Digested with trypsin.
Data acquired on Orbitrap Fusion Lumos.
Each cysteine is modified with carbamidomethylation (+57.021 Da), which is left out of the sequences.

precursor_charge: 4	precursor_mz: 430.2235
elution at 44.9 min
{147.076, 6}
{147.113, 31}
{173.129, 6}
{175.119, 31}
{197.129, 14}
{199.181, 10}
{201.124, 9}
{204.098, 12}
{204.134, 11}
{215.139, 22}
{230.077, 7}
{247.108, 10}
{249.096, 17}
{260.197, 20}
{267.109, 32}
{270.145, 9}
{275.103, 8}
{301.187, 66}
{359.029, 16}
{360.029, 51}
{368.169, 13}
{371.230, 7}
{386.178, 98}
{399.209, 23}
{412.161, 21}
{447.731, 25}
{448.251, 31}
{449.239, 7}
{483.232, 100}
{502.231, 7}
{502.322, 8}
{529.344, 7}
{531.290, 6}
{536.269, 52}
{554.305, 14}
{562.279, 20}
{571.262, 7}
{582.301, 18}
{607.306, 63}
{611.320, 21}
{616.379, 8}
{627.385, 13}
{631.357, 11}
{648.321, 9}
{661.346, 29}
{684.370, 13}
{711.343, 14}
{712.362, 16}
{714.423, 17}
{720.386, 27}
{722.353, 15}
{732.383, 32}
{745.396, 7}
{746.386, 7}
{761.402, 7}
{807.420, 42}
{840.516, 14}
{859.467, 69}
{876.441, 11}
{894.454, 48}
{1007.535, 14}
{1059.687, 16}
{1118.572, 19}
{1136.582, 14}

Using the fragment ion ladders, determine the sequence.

The precursor m/z of 430.2235 at charge 4+ translates to a neutral mass of 1716.865 Da.

The y series goes from the C-terminus, and its starting value is water plus a proton (19.018):
y1 175.119: +156.101 = R
y3 399.209: +224.090 = a gap, perhaps H + S
y4 536.269: +137.060 = H
y5 607.306: +71.037 = A
y6 720.386: +113.080 = L/I
y7 807.420: +87.034 = S
y8 894.454: +87.034 = S
y9 1007.535: +113.081 = L/I
y10 1136.582: +129.047 = E
Mass difference, last y ion to MH+: 581.29 = residues not identified by this step

The b ladder begins at 1.007 (a proton) and is read from the N-terminus:
b? 386.178: +385.171 = residues not identified by this step
b? 483.232: +97.054 = P
b? 582.301: +99.069 = V
b? 711.343: +129.042 = E

Reading, N- to C-terminus: <385.171>PVELSSLAH<224.090>R (unresolved stretches are given as masses). L = Leu or Ile.

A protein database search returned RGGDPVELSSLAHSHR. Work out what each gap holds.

Gap 385.171 -> RGGD (385.171)
Gap 224.090 -> SH (224.091)
The whole peptide comes to 1716.866 Da, against 1716.865 measured.

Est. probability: 99%
Peak identities: 175.119 y1, 399.209 y3, 536.269 y4, 607.306 y5, 720.386 y6, 807.420 y7, 894.454 y8, 447.731 y8^2, 1007.535 y9, 1136.582 y10, 386.178 b4, 483.232 b5, 582.301 b6, 711.343 b7, 876.441 y8-H2O, 1118.572 y10-H2O, 368.169 b4-H2O, 554.305 a6, 173.129 int. LS-CO, 197.129 int. PV, 201.124 int. LS, 230.077 int. GGD